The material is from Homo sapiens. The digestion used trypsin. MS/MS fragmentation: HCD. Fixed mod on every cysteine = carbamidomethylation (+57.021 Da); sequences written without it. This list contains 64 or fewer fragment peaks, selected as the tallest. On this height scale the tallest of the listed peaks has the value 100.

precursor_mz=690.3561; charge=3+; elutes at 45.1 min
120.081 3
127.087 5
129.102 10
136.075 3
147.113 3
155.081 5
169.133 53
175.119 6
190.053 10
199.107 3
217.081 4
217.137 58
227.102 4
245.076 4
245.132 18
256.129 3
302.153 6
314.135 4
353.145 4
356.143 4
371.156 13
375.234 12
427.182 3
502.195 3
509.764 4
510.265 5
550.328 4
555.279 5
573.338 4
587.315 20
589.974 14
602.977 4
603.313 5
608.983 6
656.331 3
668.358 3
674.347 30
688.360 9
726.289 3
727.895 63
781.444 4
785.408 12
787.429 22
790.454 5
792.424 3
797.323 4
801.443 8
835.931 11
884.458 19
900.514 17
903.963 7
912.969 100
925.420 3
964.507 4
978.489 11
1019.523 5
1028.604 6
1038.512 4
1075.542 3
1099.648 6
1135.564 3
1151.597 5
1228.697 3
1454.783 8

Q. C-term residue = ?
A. It is arginine (R).

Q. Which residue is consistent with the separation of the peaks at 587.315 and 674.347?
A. The distance between the peaks is 87.032, which fits the residue mass of serine (S), 87.032.

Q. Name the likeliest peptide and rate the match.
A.
* LMGPTDPEEAKLLSPDSIR (99%)

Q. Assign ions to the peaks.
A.
y(1) +R 175.119
y(3) +SI 375.234
y(5) +PD 587.315
y(6) +S 674.347
y(7) +L 787.429
y(8) +L 900.514
y(9) +K 1028.604
y(10) +A 1099.648
y(10)^2+ 550.328
y(11) +E 1228.697
y(13) +PE 1454.783
y(13)^2+ 727.895
y(14)^2+ +D 785.408
y(15)^2+ +T 835.931
y(16)^2+ +P 884.458
y(16)^3+ 589.974
y(17)^2+ +G 912.969
y(17)^3+ 608.983
y(18)^2+ +M 978.489
b(2) +LM 245.132
b(3) +G 302.153
y(6)-H2O 656.331
y(17)-H2O^2+ 903.963
a(2) 217.137
internal GP-CO 127.087
internal GP 155.081
internal PT 199.107
internal TD 217.081
internal PE 227.102
internal GPT 256.129
internal PTD 314.135
internal PEE 356.143
internal GPTD 371.156
internal PEEA 427.182
internal PEEAK 555.279
internal PEEAKL 668.358